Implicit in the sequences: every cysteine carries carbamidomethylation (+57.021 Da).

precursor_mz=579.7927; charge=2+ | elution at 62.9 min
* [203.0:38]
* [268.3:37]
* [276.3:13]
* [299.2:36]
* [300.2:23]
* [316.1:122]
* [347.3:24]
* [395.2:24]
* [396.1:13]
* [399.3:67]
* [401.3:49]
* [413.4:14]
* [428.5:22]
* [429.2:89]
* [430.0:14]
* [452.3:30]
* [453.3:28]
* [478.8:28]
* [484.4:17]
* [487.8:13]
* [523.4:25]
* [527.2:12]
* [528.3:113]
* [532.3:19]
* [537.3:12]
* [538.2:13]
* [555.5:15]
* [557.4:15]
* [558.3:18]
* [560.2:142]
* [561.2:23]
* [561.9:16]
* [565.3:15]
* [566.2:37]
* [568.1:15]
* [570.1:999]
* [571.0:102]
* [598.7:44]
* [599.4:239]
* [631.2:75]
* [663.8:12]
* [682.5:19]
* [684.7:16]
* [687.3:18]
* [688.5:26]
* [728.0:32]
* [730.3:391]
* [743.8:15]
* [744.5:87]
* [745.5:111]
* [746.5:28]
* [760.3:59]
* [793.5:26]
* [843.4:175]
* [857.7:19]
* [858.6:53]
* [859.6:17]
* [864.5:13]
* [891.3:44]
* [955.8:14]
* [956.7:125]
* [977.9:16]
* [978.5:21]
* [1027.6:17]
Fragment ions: 730.3 y6 | 599.4 y5 | 843.4 y7 | 560.2 b5 | 956.7 y8 | 316.1 b3 | 528.3 y4 | 429.2 b4 | 631.2 b6 | 399.3 y3 | 760.3 b7 | 401.3 a4 | 891.3 b8 | 203.0 b2 | 268.3 y2 | 478.8 y8++ | 561.2 b5 M+1 | 978.5 b9 | 430.0 b4 M+1
Rank 1: MALLMAEMSR(+6.02)
Assignment confidence: near certain
PTMs: a heavy SILAC label on R10 | Elemental formula: C41[13C]6H85N13O14S3 | Calculated mass: 1157.5702 Da | Precursor error: +0.5 ppm | Share of listed intensity explained: 46% | Source protein: Vinculin (Vcl, Q64727) | Position in protein: 926-935 | Organism: Mus musculus | Precursor neutral mass: 1157.571 Da | Residues the ladder does not order: M1-A2

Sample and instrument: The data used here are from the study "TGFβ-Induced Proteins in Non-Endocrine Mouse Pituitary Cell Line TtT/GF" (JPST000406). The sample is from Mus musculus. Experimental condition: strain: TtT/GF; material: cultured cells; silac mix: vehicle (light) and TGFβ (heavy); fraction: fraction 10. Enzyme used for proteolysis: trypsin. Measurements were performed with LTQ Orbitrap as the instrument. Fragment m/z values are accurate only to about 0.5.